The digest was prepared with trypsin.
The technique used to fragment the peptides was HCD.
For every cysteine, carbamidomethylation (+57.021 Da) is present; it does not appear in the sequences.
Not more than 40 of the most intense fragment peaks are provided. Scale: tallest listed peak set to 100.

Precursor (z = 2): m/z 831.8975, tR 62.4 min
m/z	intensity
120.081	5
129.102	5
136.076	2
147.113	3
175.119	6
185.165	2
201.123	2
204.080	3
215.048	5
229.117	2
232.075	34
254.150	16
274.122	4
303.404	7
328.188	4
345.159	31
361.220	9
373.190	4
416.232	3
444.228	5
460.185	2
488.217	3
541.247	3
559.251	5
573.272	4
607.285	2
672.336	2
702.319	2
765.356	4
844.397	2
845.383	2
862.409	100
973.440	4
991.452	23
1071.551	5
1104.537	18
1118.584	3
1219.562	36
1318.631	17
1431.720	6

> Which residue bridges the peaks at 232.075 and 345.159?
The match is leucine or isoleucine (L/I): gap 113.084, residue mass 113.084.

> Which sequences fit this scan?
* ACLVDLEPGTMDSVR (99%)

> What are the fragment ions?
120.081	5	unassigned
129.102	5	unassigned
136.076	2	unassigned
147.113	3	unassigned
175.119	6	y1
185.165	2	unassigned
201.123	2	internal DL-CO
204.080	3	a2
215.048	5	unassigned
229.117	2	internal DL
232.075	34	b2
254.150	16	unassigned
274.122	4	internal CL
303.404	7	unassigned
328.188	4	internal LVD
345.159	31	b3
361.220	9	y3
373.190	4	internal CLV
416.232	3	a4
444.228	5	b4
460.185	2	unassigned
488.217	3	internal CLVD
541.247	3	b5-H2O
559.251	5	b5
573.272	4	unassigned
607.285	2	y5
672.336	2	b6
702.319	2	unassigned
765.356	4	y7
844.397	2	y8-H2O
845.383	2	y8-NH3
862.409	100	y8
973.440	4	y9-H2O
991.452	23	y9
1071.551	5	unassigned
1104.537	18	y10
1118.584	3	unassigned
1219.562	36	y11
1318.631	17	y12
1431.720	6	y13

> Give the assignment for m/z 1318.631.
m/z 1318.631 represents y12, namely the last 12 residues (VDLEPGTMDSVR), charge 1+.